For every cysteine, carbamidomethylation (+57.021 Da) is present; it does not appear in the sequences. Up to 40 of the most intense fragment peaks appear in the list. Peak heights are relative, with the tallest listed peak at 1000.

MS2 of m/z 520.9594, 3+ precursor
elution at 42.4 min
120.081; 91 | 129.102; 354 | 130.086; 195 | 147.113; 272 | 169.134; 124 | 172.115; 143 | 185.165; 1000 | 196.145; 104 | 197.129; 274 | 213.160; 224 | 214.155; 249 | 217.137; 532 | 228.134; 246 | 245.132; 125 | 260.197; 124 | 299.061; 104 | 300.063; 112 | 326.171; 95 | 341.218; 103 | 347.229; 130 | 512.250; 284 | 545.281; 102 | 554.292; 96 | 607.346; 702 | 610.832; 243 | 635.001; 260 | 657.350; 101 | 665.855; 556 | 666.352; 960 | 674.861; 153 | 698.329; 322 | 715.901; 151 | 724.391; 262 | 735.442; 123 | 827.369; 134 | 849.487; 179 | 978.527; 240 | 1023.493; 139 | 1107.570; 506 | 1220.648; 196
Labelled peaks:
147.113  y1
260.197  y2
347.229  y3
607.346  y5
735.442  y6
849.487  y7
978.527  y8
1107.570  y9
554.292  y9^2
1220.648  y10
610.832  y10^2
674.861  y11^2
724.391  y12^2
213.160  b2
341.218  b3
129.102  y1-H2O
130.086  y1-NH3
545.281  y9-H2O^2
665.855  y11-H2O^2
666.352  y11-NH3^2
185.165  a2
228.134  int(VQ)
Candidate: IVQIEENKPYSLK (prob. 0.99)
PTMs: none
Calculated mass: 1559.8559 Da
Mass error: +0.3 ppm
Bond coverage: 11 of 12
Source protein: Zinc finger protein 292 (ZNF292, O60281)
Precursor neutral mass: 1559.856 Da
Stretches of unproven order: P9-Y10

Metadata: The sample was prepared from Homo sapiens. Sample conditions: strain: U2OS; treatment: untreated; time: 0 h; extract: His10-SUMO-2 conjugate purification (denaturing). enzyme=trypsin. MS2 fragmentation method: HCD.